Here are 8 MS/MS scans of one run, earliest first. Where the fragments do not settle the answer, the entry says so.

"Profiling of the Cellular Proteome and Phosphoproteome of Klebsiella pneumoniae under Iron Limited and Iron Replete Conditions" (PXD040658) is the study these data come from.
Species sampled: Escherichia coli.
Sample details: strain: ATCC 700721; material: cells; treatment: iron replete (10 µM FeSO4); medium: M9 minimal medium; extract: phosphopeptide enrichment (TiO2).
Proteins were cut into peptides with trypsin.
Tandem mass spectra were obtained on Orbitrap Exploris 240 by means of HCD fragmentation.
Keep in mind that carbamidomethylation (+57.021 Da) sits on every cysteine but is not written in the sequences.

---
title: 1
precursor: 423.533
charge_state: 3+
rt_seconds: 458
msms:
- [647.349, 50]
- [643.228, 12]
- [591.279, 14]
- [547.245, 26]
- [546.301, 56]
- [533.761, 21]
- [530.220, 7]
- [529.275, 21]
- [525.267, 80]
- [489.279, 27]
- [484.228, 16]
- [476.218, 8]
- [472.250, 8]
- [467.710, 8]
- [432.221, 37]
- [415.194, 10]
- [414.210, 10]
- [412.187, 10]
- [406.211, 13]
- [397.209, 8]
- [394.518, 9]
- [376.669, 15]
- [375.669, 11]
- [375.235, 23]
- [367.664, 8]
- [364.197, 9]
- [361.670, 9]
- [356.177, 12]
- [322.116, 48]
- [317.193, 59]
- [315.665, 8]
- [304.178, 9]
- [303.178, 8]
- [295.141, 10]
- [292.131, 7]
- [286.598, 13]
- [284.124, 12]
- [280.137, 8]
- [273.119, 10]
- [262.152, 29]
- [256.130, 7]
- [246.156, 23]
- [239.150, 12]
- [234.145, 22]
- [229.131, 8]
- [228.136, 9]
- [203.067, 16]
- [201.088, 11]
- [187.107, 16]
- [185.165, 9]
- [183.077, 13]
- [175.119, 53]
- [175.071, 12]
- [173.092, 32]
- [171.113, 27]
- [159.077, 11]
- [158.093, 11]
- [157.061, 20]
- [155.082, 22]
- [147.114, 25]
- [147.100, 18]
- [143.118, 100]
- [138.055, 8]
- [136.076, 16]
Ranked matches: unknown
Observed mass: 1267.577 Da

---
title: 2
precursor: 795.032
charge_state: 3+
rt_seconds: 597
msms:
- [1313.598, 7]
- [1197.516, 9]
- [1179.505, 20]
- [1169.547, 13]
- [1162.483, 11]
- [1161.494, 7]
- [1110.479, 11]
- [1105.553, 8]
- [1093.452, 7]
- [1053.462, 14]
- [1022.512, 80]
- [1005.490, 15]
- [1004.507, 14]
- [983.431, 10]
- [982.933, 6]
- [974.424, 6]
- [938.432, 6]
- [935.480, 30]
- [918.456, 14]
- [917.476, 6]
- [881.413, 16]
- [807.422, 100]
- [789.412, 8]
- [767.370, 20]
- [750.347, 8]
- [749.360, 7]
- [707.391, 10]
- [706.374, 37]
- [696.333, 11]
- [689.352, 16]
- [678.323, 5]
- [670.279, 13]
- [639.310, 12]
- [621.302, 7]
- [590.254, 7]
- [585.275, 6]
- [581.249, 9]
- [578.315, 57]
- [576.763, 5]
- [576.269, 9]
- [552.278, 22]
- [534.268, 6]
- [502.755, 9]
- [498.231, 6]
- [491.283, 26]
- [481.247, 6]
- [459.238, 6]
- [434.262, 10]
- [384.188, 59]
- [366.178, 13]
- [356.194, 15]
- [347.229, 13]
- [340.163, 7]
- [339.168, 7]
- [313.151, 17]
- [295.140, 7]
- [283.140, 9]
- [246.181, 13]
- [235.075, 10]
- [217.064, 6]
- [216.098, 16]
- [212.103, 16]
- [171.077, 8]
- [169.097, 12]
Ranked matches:
1. MSCKASGYTFTDYYM[Oxidation]KWVK with an M+1 precursor [35%]
2. MSCKASGYTFTDYYMKW[Oxidation]VK with an M+1 precursor [10%]
Localization is not certain.
Observed mass: 2382.074 Da (M+1 peak)
Fragment annotation under the best match:
* 246.181 = y2
* 707.391 = y5
* 749.360 = y11++
* 938.432 = y15++

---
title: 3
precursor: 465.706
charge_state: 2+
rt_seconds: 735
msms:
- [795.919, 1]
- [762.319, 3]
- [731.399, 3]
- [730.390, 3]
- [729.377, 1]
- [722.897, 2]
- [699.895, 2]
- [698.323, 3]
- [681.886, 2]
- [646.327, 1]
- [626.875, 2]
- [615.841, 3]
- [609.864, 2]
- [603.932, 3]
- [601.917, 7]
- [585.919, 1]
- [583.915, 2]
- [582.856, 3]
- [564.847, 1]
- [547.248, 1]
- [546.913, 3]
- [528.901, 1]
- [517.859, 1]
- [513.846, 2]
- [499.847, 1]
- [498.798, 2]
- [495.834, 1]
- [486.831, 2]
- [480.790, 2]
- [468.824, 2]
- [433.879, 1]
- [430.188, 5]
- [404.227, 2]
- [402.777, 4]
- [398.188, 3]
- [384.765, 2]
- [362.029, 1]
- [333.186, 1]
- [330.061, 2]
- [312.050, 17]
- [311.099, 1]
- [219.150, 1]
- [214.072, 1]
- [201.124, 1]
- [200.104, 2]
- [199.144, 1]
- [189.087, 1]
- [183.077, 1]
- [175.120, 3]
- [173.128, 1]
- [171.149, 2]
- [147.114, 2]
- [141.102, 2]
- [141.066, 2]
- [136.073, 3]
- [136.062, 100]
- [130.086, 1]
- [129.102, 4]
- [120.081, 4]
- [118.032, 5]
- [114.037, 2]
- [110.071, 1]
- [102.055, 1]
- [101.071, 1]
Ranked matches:
1. APGM[Oxidation]TM[Dioxidation]FK [35%]
Observed mass: 929.397 Da
Fragment annotation:
* 120.081 = immonium F
* 129.102 = y1-H2O
* 130.086 = y1-NH3
* 141.102 = a2
* 147.114 = y1
* 398.188 = y7-CH4SO++
* 430.188 = y7++
* 698.323 = y6-CH4SO
* 762.319 = y6

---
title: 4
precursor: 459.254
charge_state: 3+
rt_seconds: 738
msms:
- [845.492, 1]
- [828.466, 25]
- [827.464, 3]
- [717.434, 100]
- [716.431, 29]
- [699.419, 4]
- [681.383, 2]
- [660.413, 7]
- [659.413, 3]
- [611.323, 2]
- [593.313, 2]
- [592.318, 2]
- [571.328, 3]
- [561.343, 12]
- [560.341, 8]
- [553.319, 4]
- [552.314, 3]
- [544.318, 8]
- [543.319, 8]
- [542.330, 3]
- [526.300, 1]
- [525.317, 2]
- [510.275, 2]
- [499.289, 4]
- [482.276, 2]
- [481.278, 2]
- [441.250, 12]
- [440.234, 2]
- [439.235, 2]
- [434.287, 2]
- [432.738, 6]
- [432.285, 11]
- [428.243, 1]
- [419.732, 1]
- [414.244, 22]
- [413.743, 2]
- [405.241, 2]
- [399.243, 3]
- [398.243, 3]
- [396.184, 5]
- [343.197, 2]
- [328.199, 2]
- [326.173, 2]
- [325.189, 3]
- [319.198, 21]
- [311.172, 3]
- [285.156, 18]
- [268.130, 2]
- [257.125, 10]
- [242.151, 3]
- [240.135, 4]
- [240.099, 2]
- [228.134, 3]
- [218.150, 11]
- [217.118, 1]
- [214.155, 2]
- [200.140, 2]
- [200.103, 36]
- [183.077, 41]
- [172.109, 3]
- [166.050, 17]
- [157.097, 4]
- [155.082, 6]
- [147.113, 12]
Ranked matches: unknown
Observed mass: 1374.740 Da

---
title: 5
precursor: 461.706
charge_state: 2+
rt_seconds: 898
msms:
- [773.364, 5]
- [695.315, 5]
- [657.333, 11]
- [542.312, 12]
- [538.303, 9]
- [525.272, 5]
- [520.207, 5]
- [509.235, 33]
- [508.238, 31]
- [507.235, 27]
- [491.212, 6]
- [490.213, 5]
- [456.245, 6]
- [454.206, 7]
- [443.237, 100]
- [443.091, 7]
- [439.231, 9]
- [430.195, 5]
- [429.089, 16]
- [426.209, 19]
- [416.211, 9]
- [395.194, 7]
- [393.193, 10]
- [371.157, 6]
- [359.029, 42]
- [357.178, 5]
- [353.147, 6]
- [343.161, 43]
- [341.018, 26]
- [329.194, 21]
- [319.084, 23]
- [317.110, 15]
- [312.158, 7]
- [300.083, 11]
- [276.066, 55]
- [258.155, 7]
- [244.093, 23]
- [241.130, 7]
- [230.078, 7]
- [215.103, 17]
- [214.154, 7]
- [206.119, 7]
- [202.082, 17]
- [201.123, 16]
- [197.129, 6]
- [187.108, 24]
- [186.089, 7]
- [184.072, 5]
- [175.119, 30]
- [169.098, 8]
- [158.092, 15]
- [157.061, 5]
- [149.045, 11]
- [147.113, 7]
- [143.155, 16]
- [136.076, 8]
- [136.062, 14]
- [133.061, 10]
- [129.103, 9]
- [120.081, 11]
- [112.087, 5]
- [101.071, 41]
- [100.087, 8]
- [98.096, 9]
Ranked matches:
1. SNDVNAM[Oxidation]R [80%]
Observed mass: 921.397 Da
Fragment annotation:
* 112.087 = immonium R-NH3
* 158.092 = y1-NH3
* 175.119 = y1
* 184.072 = b2-H2O
* 202.082 = b2
* 258.155 = y2-CH4SO
* 300.083 = b3-NH3
* 317.110 = b3
* 329.194 = y3-CH4SO
* 393.193 = y3
* 443.237 = y4-CH4SO
* 490.213 = y4-NH3
* 507.235 = y4
* 657.333 = y6-CH4SO

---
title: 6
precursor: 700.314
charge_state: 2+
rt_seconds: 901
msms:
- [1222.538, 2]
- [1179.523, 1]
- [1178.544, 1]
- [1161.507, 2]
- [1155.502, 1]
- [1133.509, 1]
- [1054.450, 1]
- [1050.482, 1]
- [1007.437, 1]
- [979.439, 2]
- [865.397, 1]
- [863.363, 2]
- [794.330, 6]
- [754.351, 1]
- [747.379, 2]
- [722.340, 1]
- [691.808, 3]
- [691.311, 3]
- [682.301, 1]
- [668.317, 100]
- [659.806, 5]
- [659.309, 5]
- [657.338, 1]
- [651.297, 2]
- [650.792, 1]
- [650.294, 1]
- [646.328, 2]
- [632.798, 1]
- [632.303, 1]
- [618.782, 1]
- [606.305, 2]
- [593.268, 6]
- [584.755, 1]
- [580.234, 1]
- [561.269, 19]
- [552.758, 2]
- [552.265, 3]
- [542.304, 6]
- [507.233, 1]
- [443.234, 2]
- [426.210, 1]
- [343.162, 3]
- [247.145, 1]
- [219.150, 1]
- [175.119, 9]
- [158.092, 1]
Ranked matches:
1. VDQLSNDVNAM[Oxidation]R and a sodium ion in place of a proton (+21.982 Da), position not fixed by the fragments [90%]
Source protein: Major outer membrane lipoprotein Lpp (lpp, P69778) | Observed mass: 1398.613 Da
Fragment annotation:
* 158.092 = y1-NH3
* 175.119 = y1
* 343.162 = b3
* 443.234 = y4-CH4SO
* 507.233 = y4
* 542.304 = y5-CH4SO
* 561.269 = y10-CH4SO++
* 584.755 = y10-NH3++
* 593.268 = y10++
* 606.305 = y5
* 668.317 = p-CH4SO++
* 691.311 = p-H2O++
* 691.808 = p-NH3++
* 794.330 = b7
* 979.439 = a9
* 1007.437 = b9

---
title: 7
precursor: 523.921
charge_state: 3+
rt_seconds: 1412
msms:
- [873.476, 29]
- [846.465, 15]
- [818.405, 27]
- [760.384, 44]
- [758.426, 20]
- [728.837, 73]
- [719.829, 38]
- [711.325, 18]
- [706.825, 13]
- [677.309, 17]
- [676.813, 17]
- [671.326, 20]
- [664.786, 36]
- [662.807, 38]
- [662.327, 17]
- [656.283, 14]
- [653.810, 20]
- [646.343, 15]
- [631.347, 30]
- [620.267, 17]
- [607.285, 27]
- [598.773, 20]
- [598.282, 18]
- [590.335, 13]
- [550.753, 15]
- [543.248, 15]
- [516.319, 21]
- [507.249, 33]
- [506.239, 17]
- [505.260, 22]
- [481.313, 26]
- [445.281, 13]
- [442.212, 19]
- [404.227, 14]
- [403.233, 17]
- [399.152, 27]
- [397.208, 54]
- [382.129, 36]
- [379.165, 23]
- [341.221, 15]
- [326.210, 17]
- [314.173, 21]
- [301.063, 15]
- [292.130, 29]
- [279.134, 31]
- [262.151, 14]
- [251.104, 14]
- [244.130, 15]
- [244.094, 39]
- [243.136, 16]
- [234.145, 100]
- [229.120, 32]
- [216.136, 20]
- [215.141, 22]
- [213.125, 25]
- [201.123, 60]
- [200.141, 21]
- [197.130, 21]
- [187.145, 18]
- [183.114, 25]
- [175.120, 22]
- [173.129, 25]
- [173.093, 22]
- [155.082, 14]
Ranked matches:
1. IDQLSSDVQTLNAK with a calcium ion in place of two protons (+37.947 Da); the site is not settled [25%]
Observed mass: 1568.741 Da
Fragment annotation:
* 200.141 = y2-H2O
* 201.123 = a2
* 229.120 = b2
* 445.281 = y4
* 550.753 = y10++
* 662.807 = y12-NH3++
* 671.326 = y12++
* 719.829 = y13-H2O++
* 728.837 = y13++

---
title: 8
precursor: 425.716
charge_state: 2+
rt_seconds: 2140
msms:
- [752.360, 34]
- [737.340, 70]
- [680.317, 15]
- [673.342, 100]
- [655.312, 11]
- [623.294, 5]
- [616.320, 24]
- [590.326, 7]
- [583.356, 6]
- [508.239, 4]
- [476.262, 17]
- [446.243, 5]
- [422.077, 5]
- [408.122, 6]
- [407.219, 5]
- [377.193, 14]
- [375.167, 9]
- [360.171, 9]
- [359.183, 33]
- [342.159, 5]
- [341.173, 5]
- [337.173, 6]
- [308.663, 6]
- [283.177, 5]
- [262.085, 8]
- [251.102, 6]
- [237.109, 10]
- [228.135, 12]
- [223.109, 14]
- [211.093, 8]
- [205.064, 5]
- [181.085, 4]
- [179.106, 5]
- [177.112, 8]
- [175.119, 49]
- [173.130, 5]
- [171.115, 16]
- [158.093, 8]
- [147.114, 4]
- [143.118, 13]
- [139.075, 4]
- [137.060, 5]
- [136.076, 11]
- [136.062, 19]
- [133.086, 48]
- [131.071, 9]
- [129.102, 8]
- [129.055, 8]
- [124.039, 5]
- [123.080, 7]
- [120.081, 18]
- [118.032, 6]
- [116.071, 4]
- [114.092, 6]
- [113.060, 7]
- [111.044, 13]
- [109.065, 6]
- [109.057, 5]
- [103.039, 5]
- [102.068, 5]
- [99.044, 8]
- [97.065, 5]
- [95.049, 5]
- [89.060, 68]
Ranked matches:
1. LGGM[Oxidation]VW[Oxidation]R [90%]
Modified residues: oxidation on M4 and oxidation on W6 | Chemical formula: C37H59N11O10S | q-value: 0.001 | Source protein: Outer membrane protein A (ompA, P0A911) | Observed mass: 849.417 Da
Fragment annotation:
* 143.118 = a2
* 158.093 = y1-NH3
* 171.115 = b2
* 175.119 = y1
* 228.135 = b3
* 262.085 = int GGM[Oxidation]
* 359.183 = y2-H2O
* 360.171 = y2-NH3
* 375.167 = b4
* 377.193 = y2
* 476.262 = y3
* 616.320 = y5-CH4SO
* 623.294 = y4
* 673.342 = y6-CH4SO
* 680.317 = y5
* 737.340 = y6